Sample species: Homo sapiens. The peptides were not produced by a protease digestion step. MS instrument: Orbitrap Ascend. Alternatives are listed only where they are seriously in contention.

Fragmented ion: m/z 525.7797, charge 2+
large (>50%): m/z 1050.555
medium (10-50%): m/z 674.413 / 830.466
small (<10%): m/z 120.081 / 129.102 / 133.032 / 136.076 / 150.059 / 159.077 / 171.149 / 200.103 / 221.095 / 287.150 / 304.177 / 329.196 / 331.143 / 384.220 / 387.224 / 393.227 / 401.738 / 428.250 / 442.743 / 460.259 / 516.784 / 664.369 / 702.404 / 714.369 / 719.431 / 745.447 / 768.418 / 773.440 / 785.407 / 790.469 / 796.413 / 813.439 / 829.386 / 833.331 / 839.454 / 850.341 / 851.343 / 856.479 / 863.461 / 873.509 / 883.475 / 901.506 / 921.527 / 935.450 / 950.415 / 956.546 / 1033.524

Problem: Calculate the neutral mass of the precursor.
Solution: It comes to 1049.545 Da, via (m/z − 1.00728) × 2.

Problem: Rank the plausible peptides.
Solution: FRKNGVQAM
Assignment confidence: almost certain, 99%

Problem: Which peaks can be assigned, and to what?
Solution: imm(F) (120.081), y1 (150.059), y2 (221.095), b2-NH3 (287.150), b2 (304.177), y3-H2O (331.143), b8-NH3++ (442.743), a6 (674.413), b6 (702.404), b7-NH3 (813.439), b7 (830.466), a8 (873.509), b8 (901.506), prec (1050.555)